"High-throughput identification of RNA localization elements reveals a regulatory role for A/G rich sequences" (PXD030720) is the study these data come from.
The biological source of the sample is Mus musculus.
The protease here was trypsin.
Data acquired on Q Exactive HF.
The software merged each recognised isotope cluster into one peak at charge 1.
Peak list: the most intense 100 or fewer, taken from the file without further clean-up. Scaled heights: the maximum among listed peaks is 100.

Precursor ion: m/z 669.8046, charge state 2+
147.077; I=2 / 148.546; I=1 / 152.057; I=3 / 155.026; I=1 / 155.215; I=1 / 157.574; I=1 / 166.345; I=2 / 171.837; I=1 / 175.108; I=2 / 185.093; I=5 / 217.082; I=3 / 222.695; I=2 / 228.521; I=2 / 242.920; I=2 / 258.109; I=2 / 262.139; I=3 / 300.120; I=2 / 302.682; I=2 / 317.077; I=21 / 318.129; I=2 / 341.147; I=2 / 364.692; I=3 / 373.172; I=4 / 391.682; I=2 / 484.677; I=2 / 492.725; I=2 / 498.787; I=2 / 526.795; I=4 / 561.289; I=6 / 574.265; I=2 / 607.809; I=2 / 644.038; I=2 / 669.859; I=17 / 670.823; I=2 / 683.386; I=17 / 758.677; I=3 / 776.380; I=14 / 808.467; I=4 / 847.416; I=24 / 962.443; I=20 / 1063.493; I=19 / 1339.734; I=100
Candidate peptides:
  SSTTDASQGLEDK | confident
PTMs: none | Molecular formula: C52H87N15O26 | Theoretical neutral mass: 1337.5947 Da | Mass error: -0.0 ppm | Explained intensity: 32% | Cleavages seen: 6 of 12 | Organism: Mus musculus
Peak labels:
a2 147.077
b3-H2O 258.109
y2 262.139
internal-TTD-H2O 300.120
internal-TTD 318.129
y3-H2O 373.172
y5 561.289
y11-NH3++ 574.265
y7 776.380
y8 847.416
y9 962.443
y10 1063.493